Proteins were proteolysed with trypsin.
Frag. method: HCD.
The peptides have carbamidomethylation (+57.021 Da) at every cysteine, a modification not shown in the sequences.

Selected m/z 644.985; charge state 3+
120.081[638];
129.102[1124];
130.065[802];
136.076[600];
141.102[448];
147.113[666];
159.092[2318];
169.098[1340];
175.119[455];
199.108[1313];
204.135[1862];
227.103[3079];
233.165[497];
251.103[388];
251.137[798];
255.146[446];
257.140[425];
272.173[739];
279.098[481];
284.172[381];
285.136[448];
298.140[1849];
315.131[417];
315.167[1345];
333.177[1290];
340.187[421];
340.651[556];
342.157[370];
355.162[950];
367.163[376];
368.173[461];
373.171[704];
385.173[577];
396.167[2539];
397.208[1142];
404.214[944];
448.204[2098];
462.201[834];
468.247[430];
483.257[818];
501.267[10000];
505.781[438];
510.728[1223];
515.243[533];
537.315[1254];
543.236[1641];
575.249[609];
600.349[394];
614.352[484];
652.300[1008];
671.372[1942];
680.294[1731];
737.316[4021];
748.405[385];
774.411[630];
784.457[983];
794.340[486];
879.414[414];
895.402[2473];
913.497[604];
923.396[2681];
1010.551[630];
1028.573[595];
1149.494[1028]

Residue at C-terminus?
Lysine, written K.

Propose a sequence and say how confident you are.
[-17.0265]-QFHFHGWPEIGIPAEGK
Posterior probability: 99%

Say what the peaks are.
mz,ion
120.081,F immonium
129.102,y1-18
141.102,int(PA-28)
147.113,y1
159.092,W immonium
169.098,int(PA)
199.108,int(PE-28)
204.135,y2
227.103,int(PE)
251.137,y5^2+
257.140,int(FH-28)
285.136,int(FH)
298.140,int(PAE)
315.167,y3-18
333.177,y3
340.187,int(PEI)
340.651,b5^2+
342.157,int(FHG)
355.162,int(PAEG)
368.173,a3
396.167,b3
397.208,int(PEIG)
404.214,y4
462.201,b7^2+
483.257,y5-18
501.267,y5
505.781,y10^2+
510.728,b8^2+
515.243,a4
543.236,b4
575.249,b9^2+
614.352,y6
652.300,a5
671.372,y7
680.294,b5
737.316,b6
784.457,y8
895.402,a7
913.497,y9
923.396,b7
1010.551,y10
1149.494,b9

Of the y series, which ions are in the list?
y1, y2, y3, y4, y5, y6, y7, y8, y9 and y10.

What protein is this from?
Receptor-type tyrosine-protein phosphatase epsilon (PTPRE, P23469), residues 589 to 605.

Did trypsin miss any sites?
None.